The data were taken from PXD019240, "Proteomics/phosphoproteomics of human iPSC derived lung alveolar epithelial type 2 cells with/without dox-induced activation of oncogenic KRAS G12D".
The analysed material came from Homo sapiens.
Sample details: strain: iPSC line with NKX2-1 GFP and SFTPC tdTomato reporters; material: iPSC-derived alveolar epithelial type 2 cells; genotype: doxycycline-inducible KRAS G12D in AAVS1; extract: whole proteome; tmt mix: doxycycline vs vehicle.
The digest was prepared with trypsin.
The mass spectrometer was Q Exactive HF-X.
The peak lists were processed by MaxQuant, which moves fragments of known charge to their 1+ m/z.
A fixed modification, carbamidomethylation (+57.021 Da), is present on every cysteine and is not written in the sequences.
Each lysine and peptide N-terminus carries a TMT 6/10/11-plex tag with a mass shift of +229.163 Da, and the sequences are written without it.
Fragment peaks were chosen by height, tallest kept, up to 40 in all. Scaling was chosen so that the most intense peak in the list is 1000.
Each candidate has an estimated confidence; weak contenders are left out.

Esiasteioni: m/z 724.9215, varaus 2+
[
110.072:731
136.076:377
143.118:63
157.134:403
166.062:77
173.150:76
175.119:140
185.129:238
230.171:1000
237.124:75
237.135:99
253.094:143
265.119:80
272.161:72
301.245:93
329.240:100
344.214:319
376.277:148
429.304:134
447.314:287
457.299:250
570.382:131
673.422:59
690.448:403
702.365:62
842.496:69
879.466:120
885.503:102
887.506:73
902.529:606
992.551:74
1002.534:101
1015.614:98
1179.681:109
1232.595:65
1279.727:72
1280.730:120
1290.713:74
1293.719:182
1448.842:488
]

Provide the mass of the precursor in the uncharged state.
1447.828 Da [(m/z − 1.00728) × 2].

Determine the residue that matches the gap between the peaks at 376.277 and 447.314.
A gap of 71.037 fits alanine (A), residue mass 71.037.

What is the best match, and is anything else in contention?
  NIISTEDAK: confident

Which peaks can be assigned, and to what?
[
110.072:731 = ?
136.076:377 = ?
143.118:63 = ?
157.134:403 = ?
166.062:77 = ?
173.150:76 = ?
175.119:140 = ?
185.129:238 = ?
230.171:1000 = cleaved tag
237.124:75 = ?
237.135:99 = ?
253.094:143 = ?
265.119:80 = ?
272.161:72 = ?
301.245:93 = ?
329.240:100 = ?
344.214:319 = b(1)+
376.277:148 = y(1)+
429.304:134 = a(2)+
447.314:287 = y(2)+
457.299:250 = b(2)+
570.382:131 = b(3)+
673.422:59 = ?
690.448:403 = ?
702.365:62 = ?
842.496:69 = ?
879.466:120 = y(6)+
885.503:102 = ?
887.506:73 = b(6)+
902.529:606 = ?
992.551:74 = y(7)+
1002.534:101 = b(7)+
1015.614:98 = ?
1179.681:109 = ?
1232.595:65 = ?
1279.727:72 = ?
1280.730:120 = ?
1290.713:74 = ?
1293.719:182 = ?
1448.842:488 = p+
]

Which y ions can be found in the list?
y1, y2, y6 and y7.

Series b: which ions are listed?
b1, b2, b3, b6 and b7.

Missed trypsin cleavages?
Zero missed sites.